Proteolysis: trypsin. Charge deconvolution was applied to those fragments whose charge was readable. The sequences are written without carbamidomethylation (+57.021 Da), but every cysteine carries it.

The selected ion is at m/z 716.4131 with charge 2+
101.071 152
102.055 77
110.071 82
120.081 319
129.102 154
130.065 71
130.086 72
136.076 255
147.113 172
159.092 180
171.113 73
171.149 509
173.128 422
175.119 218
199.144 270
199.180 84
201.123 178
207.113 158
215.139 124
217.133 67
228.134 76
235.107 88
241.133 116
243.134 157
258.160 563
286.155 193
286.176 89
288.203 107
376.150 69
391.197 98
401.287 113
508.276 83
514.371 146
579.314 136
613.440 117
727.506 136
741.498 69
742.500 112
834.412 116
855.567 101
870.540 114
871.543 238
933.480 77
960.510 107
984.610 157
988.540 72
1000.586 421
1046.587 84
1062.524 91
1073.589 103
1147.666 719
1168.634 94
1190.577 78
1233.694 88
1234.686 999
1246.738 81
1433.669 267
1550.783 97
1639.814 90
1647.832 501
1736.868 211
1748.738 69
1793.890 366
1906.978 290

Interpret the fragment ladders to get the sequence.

With a charge of 2+, the precursor at m/z 716.4131 amounts to 1430.812 Da as a neutral molecule.

y series, read from the C-terminus, starting from water plus a proton (19.018):
y1 175.119: +156.101 = R
y2 288.203: +113.084 = L/I
y3 401.287: +113.084 = L/I
y4 514.371: +113.084 = L/I
y5 613.440: +99.069 = V
y6 741.498: +128.058 = Q
y7 870.540: +129.042 = E
Subtract the last y ion from the whole peptide (MH+): 561.28 = unidentified residues

b ions: N-terminus first, starting mass one proton (1.007):
b2 199.144: +198.137 = a mass that would fit V + V
b3 286.176: +87.032 = S

The complement of y 870.540 lies 276.11 from b 286.176: possibly E + F

Putting the steps together: [gap 198.137]S[gap 276.11]EQVLLLR. This is not a full sequence. Read L as L or I.

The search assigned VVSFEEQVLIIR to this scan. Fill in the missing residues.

The gap of 198.137 is VV, calculated 198.137.
The gap of 276.11 is FE, calculated 276.111.
Total: 1430.813 Da calculated, 1430.812 Da from the precursor.

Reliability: 99%
Fragment ions: 101.071 -> Q immonium; 102.055 -> E immonium; 120.081 -> F immonium; 171.149 -> a2; 175.119 -> y1; 199.144 -> b2; 286.176 -> b3; 288.203 -> y2; 401.287 -> y3; 514.371 -> y4; 613.440 -> y5; 741.498 -> y6; 870.540 -> y7